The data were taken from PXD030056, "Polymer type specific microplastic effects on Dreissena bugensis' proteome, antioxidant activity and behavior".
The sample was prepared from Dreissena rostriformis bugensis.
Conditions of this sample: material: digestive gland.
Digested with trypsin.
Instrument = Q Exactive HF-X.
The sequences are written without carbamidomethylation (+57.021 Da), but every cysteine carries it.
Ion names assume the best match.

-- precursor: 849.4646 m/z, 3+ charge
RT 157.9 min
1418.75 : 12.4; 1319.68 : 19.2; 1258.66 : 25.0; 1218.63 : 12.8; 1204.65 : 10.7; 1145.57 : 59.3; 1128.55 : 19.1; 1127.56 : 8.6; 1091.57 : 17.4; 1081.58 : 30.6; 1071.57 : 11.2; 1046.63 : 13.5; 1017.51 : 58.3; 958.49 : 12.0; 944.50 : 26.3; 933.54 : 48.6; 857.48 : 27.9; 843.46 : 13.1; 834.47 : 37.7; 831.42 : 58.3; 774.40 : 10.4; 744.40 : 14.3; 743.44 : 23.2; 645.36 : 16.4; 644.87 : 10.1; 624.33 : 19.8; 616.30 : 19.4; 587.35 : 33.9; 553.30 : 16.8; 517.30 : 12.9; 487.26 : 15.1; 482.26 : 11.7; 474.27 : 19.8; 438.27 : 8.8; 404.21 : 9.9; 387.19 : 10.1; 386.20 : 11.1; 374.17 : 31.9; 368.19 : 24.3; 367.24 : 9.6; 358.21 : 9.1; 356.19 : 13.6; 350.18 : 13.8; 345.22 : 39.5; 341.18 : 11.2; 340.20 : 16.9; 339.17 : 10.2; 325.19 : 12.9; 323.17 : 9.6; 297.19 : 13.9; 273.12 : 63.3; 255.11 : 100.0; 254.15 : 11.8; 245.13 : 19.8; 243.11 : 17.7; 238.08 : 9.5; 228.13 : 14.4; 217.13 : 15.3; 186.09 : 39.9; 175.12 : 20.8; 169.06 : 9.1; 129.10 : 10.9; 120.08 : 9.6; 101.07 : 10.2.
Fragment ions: 175.12 y(1) | 345.22 y(3) | 474.27 y(4) | 587.35 y(5) | 743.44 y(7) | 857.48 y(8) | 1017.51 y(9) | 1145.57 y(10) | 1258.66 y(11) | 834.47 b(9) | 933.54 b(10) | 1046.63 b(11) | 1127.56 y(10)-H2O | 1128.55 y(10)-NH3 | 843.46 precursor-H2O^3+ | 356.19 internal LNQ | 101.07 imm. Q
Leading candidate: T(-h2o)PGLIDAALVLNQLQCNGVLEGIR (50%) / TPGLID(-h2o)AALVLNQLQCNGVLEGIR (35%) / something else (15%)
The peaks do not settle the modification site.
Neutral mass: 2545.372 Da